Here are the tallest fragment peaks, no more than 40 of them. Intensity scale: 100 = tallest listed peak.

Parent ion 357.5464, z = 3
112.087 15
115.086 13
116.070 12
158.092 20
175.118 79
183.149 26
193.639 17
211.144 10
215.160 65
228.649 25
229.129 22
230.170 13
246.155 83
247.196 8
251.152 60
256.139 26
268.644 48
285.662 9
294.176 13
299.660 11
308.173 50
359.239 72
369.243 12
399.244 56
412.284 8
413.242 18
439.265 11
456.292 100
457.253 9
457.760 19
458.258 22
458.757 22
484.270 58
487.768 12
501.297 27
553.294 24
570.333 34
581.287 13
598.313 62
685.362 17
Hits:
1. (+229.16)-RDNPIAR: high, 99%
Chemical formula: C42[13C]4H80N15[15N]O13; Monoisotopic mass: 1069.6195 Da; Error: -2.0 ppm; Bond coverage: 6 of 6; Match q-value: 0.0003; Source protein: 2-oxoisovalerate dehydrogenase subunit alpha (CTHT_0043530, G0S8V2); Species: Chaetomium thermophilum; Stretches of unproven order: none
Peak labels: 112.09 -> imm R-NH3 | 158.09 -> y1-NH3 | 175.12 -> y1 | 183.15 -> int. PI-CO | 193.64 -> b1 2+ | 211.14 -> int. PI | 228.65 -> y4 2+ | 229.13 -> y2-NH3 | 230.17 -> intact tag | 246.16 -> y2 | 251.15 -> b2 2+ | 299.66 -> b3-NH3 2+ | 308.17 -> b3 2+ | 359.24 -> y3 | 413.24 -> b5 2+ | 439.27 -> y4-NH3 | 456.29 -> y4 | 484.27 -> b2-NH3 | 501.30 -> b2 | 570.33 -> y5 | 598.31 -> b3-NH3 | 685.36 -> y6

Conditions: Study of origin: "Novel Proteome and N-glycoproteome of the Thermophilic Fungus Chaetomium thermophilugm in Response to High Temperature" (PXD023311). Sample organism: Thermochaetoides thermophila. Recorded for this sample: strain: CGMCC 3.17990; material: mycelium; medium: CCM medium; time: 3 days growth; temperature: 30, 50 and 55 °C mixed in one TMT set; fraction: 7. The enzyme used for digestion was trypsin. The fragmentation method was HCD, and the measurements were made on Q Exactive Plus.